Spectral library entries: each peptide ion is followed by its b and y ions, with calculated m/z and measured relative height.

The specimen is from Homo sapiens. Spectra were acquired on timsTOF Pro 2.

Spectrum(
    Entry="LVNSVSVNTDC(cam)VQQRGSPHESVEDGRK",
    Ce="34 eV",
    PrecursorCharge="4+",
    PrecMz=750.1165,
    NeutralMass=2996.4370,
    mz=np.array([327.203,360.235,513.303,1042.482,1056.507,1093.006,1150.028,1199.562,1243.078]),
    relInt=np.array([54.3,90.5,32.3,53.6,36.2,100.0,91.4,52.0,56.7]),
    assignment=["b3","y3","b5","y18^2+","y9","y19^2+","y20^2+","y21^2+","y22^2+"]
)

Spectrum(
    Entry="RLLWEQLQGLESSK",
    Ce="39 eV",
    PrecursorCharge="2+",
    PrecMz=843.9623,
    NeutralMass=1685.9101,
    mz=np.array([321.177,450.219,563.304,569.356,620.325,698.398,826.457,861.468,939.541,1067.600,1124.621,1237.705,1453.780]),
    relInt=np.array([100.0,72.8,80.7,79.8,31.6,76.3,78.1,68.4,71.0,17.5,54.4,36.0,64.0]),
    assignment=["y3","y4","y5","b4","y6","b5","b6","y8","b7","b8","b9","b10","b12"]
)

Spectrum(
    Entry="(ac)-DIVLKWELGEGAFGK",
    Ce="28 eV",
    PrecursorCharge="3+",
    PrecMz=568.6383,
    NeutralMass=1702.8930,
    mz=np.array([271.129,370.197,483.281,611.317,613.327,667.859,717.393]),
    relInt=np.array([23.3,68.0,63.9,100.0,29.2,76.3,71.7]),
    assignment=["b2","b3","b4","y11^2+","b10^2+","y12^2+","y13^2+"]
)